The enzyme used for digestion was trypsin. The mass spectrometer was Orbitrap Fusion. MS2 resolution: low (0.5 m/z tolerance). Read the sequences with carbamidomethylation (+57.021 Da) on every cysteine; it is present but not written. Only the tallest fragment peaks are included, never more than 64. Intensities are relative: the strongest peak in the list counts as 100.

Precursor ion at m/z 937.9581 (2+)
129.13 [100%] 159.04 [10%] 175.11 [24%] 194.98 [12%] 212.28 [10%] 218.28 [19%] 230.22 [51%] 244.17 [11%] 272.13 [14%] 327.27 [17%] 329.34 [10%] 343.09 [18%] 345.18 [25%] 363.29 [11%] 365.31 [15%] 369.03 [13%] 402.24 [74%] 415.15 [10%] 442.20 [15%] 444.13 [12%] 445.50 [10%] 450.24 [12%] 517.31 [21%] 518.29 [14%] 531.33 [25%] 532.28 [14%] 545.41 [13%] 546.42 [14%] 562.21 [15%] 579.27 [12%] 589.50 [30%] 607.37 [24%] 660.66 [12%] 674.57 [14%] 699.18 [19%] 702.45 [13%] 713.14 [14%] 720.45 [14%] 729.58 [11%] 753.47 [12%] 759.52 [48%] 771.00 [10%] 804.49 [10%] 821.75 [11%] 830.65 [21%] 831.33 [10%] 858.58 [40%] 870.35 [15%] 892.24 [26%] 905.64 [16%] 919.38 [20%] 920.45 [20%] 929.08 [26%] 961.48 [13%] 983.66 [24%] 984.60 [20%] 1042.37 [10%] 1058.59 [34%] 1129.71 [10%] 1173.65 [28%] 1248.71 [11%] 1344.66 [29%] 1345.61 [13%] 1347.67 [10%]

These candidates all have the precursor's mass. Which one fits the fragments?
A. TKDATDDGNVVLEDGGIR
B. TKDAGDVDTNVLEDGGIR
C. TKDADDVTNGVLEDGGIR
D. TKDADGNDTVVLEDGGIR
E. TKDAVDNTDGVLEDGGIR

Result: D, TKDADGNDTVVLEDGGIR. Count the b and y ions that match: 8 for A, 7 for B, 9 for C, 12 for D and 7 for E.

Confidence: confident, 99%
Assigned peaks: {"175.11": "y1", "230.22": "b2", "327.27": "y3-H2O or b3-H2O", "345.18": "b3 or y3", "402.24": "y4", "517.31": "y5", "531.33": "b5", "702.45": "b7", "759.52": "y7", "858.58": "y8", "929.08": "precursor-H2O^2", "1058.59": "y10", "1173.65": "y11", "1344.66": "y13", "1345.61": "y13 M+1"}